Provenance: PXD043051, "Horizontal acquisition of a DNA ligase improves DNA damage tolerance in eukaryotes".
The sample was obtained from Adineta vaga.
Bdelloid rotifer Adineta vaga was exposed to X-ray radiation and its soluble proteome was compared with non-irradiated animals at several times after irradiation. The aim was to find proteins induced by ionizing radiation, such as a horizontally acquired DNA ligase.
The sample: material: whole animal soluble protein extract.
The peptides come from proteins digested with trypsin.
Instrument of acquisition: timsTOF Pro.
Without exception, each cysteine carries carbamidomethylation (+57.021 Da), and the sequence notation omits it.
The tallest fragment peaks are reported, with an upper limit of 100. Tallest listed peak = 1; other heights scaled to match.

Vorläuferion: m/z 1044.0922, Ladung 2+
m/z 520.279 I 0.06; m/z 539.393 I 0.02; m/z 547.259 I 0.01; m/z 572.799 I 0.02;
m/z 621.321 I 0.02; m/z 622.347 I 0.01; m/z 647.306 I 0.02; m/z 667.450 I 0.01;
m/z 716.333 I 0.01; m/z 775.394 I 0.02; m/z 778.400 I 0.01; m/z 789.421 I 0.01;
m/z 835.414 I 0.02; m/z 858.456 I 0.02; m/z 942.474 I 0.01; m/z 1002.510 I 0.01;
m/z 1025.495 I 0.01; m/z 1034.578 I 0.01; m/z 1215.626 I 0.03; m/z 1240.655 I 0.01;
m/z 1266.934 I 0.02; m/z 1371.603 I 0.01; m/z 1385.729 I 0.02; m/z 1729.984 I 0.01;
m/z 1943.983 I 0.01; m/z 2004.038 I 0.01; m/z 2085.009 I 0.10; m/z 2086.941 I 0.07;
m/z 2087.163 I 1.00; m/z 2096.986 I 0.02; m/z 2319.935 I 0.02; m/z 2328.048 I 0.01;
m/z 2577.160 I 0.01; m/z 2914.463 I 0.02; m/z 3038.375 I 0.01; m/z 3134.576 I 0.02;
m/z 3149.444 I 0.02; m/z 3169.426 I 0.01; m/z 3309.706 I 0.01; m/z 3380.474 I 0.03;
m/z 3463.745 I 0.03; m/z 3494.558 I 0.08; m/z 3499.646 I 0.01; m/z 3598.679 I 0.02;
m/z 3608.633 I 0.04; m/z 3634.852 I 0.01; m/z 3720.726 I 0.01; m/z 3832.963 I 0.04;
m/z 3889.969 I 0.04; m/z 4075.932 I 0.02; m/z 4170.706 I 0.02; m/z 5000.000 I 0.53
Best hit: KLALLQEIDDLTLTPFEK
Conf.: low
Other possibilities: none in contention
Measured neutral mass: 2086.170 Da
Fragment assignments:
- 520.279: y4
- 621.321: y5 +T
- 539.393: b5
- 667.450: b6 +Q
- 2087.163: p